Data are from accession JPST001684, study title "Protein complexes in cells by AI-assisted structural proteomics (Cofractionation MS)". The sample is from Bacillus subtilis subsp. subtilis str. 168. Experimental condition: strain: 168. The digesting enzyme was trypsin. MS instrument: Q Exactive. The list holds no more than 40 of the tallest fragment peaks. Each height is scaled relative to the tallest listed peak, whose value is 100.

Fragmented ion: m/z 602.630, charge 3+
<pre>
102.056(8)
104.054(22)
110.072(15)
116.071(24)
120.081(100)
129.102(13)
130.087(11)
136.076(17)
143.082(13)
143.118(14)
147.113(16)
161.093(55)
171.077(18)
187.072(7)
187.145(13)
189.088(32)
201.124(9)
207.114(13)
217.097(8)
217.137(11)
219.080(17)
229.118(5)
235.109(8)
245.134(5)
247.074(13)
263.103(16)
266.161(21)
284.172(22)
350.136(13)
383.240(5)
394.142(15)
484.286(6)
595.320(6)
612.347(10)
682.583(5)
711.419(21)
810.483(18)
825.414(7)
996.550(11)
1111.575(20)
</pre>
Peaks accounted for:
y1 +K	147.11
y2 +H	284.17
y3 +V	383.24
y4 +T	484.29
y5 +Q	612.35
y6 +V	711.42
y7 +V	810.48
y9 +GE	996.55
y10 +D	1111.58
b2 +TS	189.09
y1-H2O	129.10
y1-NH3	130.09
y2-H2O	266.16
y5-NH3	595.32
b2-H2O	171.08
a2	161.09
int GE	187.07
int TV	201.12
int SF-CO	207.11
int SF-H2O	217.10
int MI-CO	217.14
int DM-CO	219.08
int ID	229.12
int SF	235.11
int MI	245.13
int DM	247.07
int FD	263.10
int SFD	350.14
int FDM	394.14
imm. E	102.06
imm. M	104.05
imm. H	110.07
imm. F	120.08
Leading candidate: TSFDMIDGEVVQTVHK - 99%
PTMs: none
Matched intensity: 86%
Cleavages seen: 10 of 15
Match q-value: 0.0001
Species: Bacillus subtilis